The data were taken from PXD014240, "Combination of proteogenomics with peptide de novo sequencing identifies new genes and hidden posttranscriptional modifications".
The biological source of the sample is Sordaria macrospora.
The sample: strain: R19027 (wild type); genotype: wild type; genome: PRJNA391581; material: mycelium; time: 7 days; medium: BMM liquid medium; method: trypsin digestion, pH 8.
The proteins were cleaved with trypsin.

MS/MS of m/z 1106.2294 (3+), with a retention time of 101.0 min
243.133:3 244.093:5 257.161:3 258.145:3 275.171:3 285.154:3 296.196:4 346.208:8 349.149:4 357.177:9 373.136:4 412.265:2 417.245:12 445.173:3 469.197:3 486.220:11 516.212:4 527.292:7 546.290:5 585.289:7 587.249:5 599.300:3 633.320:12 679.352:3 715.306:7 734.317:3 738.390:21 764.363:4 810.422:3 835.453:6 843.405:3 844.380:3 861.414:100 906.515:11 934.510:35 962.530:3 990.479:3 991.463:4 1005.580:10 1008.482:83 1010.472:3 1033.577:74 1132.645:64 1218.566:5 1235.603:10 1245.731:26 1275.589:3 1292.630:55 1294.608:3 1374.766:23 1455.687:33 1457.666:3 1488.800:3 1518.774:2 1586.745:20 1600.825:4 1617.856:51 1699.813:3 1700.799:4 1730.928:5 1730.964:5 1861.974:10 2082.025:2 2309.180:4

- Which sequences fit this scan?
  AAIRDPNPVVVLENELMYGQVFPMSEAAQK
Match confidence: 99%

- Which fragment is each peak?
  internal LE at 243.13, internal EN at 244.09, y2-H2O at 257.16, y2-NH3 at 258.15, y2 at 275.17, internal GQV at 285.15, internal PVV at 296.20, y3 at 346.21, internal YGQ at 349.15, internal LEN at 357.18, internal ENE at 373.14, b4 at 412.27, y4 at 417.25, internal PMSE at 445.17, internal LENE at 486.22, internal PMSEA at 516.21, b5 at 527.29, y5 at 546.29, internal PMSEAA at 587.25, y6 at 633.32, b7 at 738.39, y7 at 764.36, y8-H2O at 843.41, y8-NH3 at 844.38, y8 at 861.41, a9 at 906.52, b9 at 934.51, y9-H2O at 990.48, y9-NH3 at 991.46, a10 at 1005.58, y9 at 1008.48, b10 at 1033.58, b11 at 1132.65, y11-NH3 at 1218.57, y11 at 1235.60, b12 at 1245.73, y12-NH3 at 1275.59, y12 at 1292.63, b13 at 1374.77, y13 at 1455.69, b14 at 1488.80, y14 at 1586.75, b15-NH3 at 1600.83, b15 at 1617.86, y15 at 1699.81, b16 at 1730.93, b17 at 1861.97, b21 at 2309.18

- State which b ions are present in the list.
  b4, b5, b7, b9, b10, b11, b12, b13, b14, b15, b16, b17 and b21.

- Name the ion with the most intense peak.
  m/z: 861.414 | Ion: y8 | Description: the last 8 residues (PMSEAAQK), charge 1+

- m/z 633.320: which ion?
  Ion y6 is the peak at m/z 633.320: the last 6 residues (SEAAQK), charge 1+.

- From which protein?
  Pyruvate dehydrogenase E1 component subunit beta (SMACR_01215, A0A8S8ZN94), residues 208 to 237.